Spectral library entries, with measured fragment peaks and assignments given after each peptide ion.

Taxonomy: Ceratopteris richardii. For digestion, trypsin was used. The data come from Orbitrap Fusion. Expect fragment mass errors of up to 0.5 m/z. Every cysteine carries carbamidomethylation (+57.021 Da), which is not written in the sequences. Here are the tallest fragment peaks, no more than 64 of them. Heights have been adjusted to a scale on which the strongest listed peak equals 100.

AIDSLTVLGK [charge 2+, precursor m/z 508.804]
mz[157.33]=5
mz[233.12]=7
mz[249.10]=5
mz[294.98]=5
mz[297.07]=5
mz[317.23]=9 y(3)
mz[359.73]=8
mz[374.64]=8
mz[378.18]=6
mz[388.13]=8
mz[416.38]=14 y(4)
mz[448.37]=8
mz[451.58]=6
mz[467.08]=6
mz[470.70]=6
mz[472.57]=6
mz[474.42]=5
mz[476.04]=11
mz[478.00]=7
mz[486.19]=15
mz[486.95]=17
mz[488.59]=31
mz[489.29]=7
mz[490.28]=20
mz[491.23]=71
mz[492.64]=10
mz[494.07]=12
mz[495.33]=27
mz[496.19]=9
mz[497.48]=11
mz[499.01]=37
mz[499.89]=100 parent-H2O^2+
mz[500.69]=21
mz[501.69]=11
mz[503.57]=6
mz[517.40]=10 y(5)
mz[554.48]=5
mz[576.69]=6
mz[585.19]=5
mz[601.71]=7
mz[617.22]=7
mz[621.25]=8
mz[622.54]=5
mz[626.46]=6
mz[629.75]=7
mz[631.93]=11
mz[639.44]=5
mz[646.30]=8
mz[648.44]=12
mz[649.56]=23
mz[657.75]=6
mz[666.13]=5
mz[679.83]=7
mz[700.11]=11
mz[701.66]=5
mz[717.45]=11 y(7)
mz[723.28]=7
mz[755.38]=9
mz[772.52]=6
mz[813.49]=6 b(8)
mz[831.61]=11
mz[832.42]=69 y(8)
mz[833.47]=29 y(8) isotope
mz[834.19]=10
Probability: 95%

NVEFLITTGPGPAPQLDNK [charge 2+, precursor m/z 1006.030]
mz[603.41]=3 b(5)
mz[604.37]=3
mz[714.34]=10 y(6)
mz[715.37]=6 y(6) isotope
mz[716.46]=5
mz[717.65]=3
mz[787.52]=3
mz[789.84]=2
mz[798.55]=3
mz[811.69]=3
mz[817.54]=3 b(7)
mz[861.63]=3
mz[867.75]=3
mz[870.95]=3
mz[882.45]=7 y(8)
mz[883.52]=3 y(8) isotope
mz[900.32]=8
mz[901.46]=3
mz[918.37]=5
mz[939.49]=5 y(9)
mz[940.38]=3 y(9) isotope
mz[949.22]=2
mz[957.49]=5 b(9)-H2O
mz[958.55]=4
mz[961.37]=3
mz[966.19]=3
mz[971.52]=4
mz[975.36]=7
mz[976.47]=3
mz[979.40]=3
mz[982.05]=4
mz[984.53]=3
mz[988.22]=14
mz[989.28]=84
mz[990.11]=82
mz[991.24]=11
mz[992.67]=3
mz[997.25]=6
mz[1022.27]=100
mz[1023.14]=68
mz[1024.07]=9
mz[1024.92]=4
mz[1028.94]=2
mz[1036.54]=15 y(10)
mz[1037.51]=9 y(10) isotope
mz[1093.54]=14 y(11)
mz[1094.50]=12
mz[1095.53]=3
mz[1104.50]=3
mz[1129.40]=2
mz[1130.81]=3
mz[1158.57]=3
mz[1194.59]=6 y(12)
mz[1195.60]=4 y(12) isotope
mz[1222.43]=3
mz[1243.46]=3
mz[1279.60]=3 b(13)-H2O
mz[1295.61]=11 y(13)
mz[1296.69]=6 y(13) isotope
mz[1297.73]=11 b(13)
mz[1298.71]=7 b(13) isotope
mz[1408.85]=4 y(14)
mz[1479.66]=3
mz[1522.84]=3 b(15)
Probability: 99%

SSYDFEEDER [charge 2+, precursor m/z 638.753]
mz[227.81]=11
mz[246.14]=17
mz[301.14]=32
mz[304.35]=12 y(2)
mz[395.03]=16
mz[402.23]=17 y(3)-NH3
mz[403.28]=15
mz[443.90]=19
mz[446.29]=10
mz[474.13]=16
mz[481.81]=15
mz[495.16]=20
mz[496.12]=67
mz[499.21]=12
mz[515.30]=20
mz[548.39]=23 y(4)
mz[551.79]=65 y(8)^2+
mz[552.42]=13
mz[569.77]=11
mz[582.15]=18
mz[583.41]=11
mz[600.66]=14
mz[602.88]=17
mz[610.40]=19
mz[611.64]=43
mz[612.38]=11
mz[614.19]=17
mz[619.49]=28
mz[620.53]=100
mz[621.41]=44
mz[623.13]=17
mz[625.94]=28
mz[629.12]=25
mz[629.89]=65 parent-H2O^2+
mz[630.98]=24
mz[654.36]=11
mz[658.98]=14
mz[677.35]=37 y(5)
mz[700.91]=23
mz[712.24]=11
mz[729.40]=17 b(6)
mz[730.62]=24
mz[746.54]=13
mz[761.30]=45
mz[762.59]=14
mz[785.48]=11
mz[824.30]=20 y(6)
mz[825.39]=27
mz[834.43]=14
mz[874.46]=36
mz[875.35]=24
mz[876.19]=13
mz[906.43]=11
mz[933.67]=14
mz[934.53]=13
mz[939.49]=31 y(7)
mz[940.36]=18 y(7) isotope
mz[973.39]=25 b(8)
mz[974.46]=13 b(8) isotope
mz[975.47]=18
mz[976.88]=18
mz[1003.67]=14
mz[1040.48]=17
mz[1102.41]=24 y(8) or b(9)
Probability: 99%

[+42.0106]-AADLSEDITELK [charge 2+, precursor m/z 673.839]
mz[389.20]=10 y(3)
mz[413.18]=8 b(4)
mz[500.28]=8 b(5)
mz[559.06]=7
mz[565.29]=13
mz[566.98]=8
mz[571.20]=7
mz[572.90]=10
mz[577.10]=10
mz[582.69]=7
mz[587.05]=9
mz[591.13]=8
mz[602.14]=11
mz[603.32]=13 y(5)
mz[604.45]=10
mz[605.27]=16
mz[607.19]=9
mz[611.15]=11 b(6)-H2O
mz[612.48]=17
mz[613.48]=8
mz[617.63]=13
mz[619.21]=8
mz[621.02]=32
mz[628.59]=9
mz[629.30]=19 b(6)
mz[635.02]=12
mz[638.15]=10
mz[642.44]=15
mz[643.54]=8
mz[645.10]=9
mz[646.63]=9
mz[649.81]=8
mz[651.00]=13
mz[652.86]=18
mz[655.16]=46
mz[656.10]=100
mz[658.76]=27
mz[660.92]=9
mz[662.12]=44
mz[663.17]=30
mz[663.99]=36
mz[664.90]=45 parent-H2O^2+
mz[718.54]=8 y(6)
mz[719.46]=8
mz[726.50]=10
mz[729.17]=7
mz[730.92]=11
mz[763.25]=7
mz[809.62]=9
mz[815.82]=9
mz[840.35]=11
mz[842.45]=9
mz[847.54]=8 y(7)
mz[849.52]=7
mz[857.29]=10 b(8)
mz[866.69]=7
mz[902.43]=16
mz[906.94]=16
mz[934.45]=20 y(8)
mz[935.42]=8 y(8) isotope
mz[958.17]=16
mz[1138.69]=14
mz[1200.63]=10 b(11)
mz[1201.60]=16
Probability: 99%